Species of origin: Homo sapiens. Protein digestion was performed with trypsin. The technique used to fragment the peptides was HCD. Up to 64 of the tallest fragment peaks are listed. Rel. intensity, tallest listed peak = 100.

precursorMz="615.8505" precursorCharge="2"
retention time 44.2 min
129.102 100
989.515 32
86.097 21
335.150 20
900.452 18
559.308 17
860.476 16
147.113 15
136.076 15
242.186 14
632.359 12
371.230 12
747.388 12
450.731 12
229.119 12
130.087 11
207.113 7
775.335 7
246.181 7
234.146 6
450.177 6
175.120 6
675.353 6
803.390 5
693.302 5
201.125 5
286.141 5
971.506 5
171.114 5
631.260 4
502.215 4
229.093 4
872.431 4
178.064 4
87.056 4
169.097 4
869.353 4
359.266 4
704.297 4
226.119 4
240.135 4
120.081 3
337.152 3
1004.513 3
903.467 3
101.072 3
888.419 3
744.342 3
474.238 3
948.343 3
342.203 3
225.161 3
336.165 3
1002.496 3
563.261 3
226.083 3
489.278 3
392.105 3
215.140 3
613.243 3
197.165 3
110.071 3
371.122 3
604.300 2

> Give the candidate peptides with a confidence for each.
LKEIDGSEIVK
Confidence: 99%

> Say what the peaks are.
86.097 is imm. L/I, 129.102 is y1-H2O, 130.087 is y1-NH3, 147.113 is y1, 225.161 is b2-NH3, 242.186 is b2, 246.181 is y2, 286.141 is internal IDG, 342.203 is internal EIV, 359.266 is y3, 371.230 is b3, 559.308 is y10++, 632.359 is y6, 747.388 is y7, 860.476 is y8, 872.431 is b8, 971.506 is y9-H2O, 989.515 is y9

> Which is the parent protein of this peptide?
Dedicator of cytokinesis protein 4 (DOCK4, Q8N1I0), residues 604 to 614.

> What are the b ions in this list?
b2, b3 and b8.